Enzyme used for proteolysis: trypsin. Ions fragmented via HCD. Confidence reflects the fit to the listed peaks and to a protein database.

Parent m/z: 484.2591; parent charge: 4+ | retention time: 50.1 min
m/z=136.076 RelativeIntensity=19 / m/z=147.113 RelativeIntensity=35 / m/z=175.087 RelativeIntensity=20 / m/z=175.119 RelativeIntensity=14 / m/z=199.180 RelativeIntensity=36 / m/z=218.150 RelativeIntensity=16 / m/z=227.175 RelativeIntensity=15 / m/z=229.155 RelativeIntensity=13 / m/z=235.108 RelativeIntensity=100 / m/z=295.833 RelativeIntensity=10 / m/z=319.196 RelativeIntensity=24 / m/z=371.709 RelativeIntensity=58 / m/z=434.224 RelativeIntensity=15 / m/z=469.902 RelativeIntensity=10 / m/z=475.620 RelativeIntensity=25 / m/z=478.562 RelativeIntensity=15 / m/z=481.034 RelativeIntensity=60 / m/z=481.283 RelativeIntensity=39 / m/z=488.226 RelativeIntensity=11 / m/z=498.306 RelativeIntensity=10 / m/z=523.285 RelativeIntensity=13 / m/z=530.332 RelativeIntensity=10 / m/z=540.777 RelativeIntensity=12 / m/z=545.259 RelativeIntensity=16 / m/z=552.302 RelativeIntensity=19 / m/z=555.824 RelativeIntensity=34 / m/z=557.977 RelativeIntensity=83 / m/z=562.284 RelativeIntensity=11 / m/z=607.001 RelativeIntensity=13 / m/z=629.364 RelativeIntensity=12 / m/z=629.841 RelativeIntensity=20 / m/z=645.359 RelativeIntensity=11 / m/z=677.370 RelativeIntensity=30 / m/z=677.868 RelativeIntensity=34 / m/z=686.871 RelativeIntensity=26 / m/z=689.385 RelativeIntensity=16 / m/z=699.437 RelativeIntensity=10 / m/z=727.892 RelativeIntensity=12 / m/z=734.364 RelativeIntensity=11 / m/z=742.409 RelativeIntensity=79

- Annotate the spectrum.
  147.113	y(1)
218.150	y(2)
235.108	a(2)
319.196	y(3)
434.224	y(4)
488.226	b(4)-H2O
523.285	b(9)++
545.259	y(5)-NH3
557.977	y(15)+++
562.284	y(5)
607.001	y(16)+++
629.841	y(11)++
677.868	b(12)-H2O++
686.871	b(12)++

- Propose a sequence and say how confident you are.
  {"DFSRGLNVRVIDQDTAK": "almost certain"}

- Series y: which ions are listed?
  y1, y2, y3, y4, y5, y11, y15 and y16.

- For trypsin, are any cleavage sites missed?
  Missed cleavages: 2; C-terminal to R4 and R9.

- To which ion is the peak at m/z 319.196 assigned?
  m/z 319.196, ion y(3), the last 3 residues (TAK), charge 1+.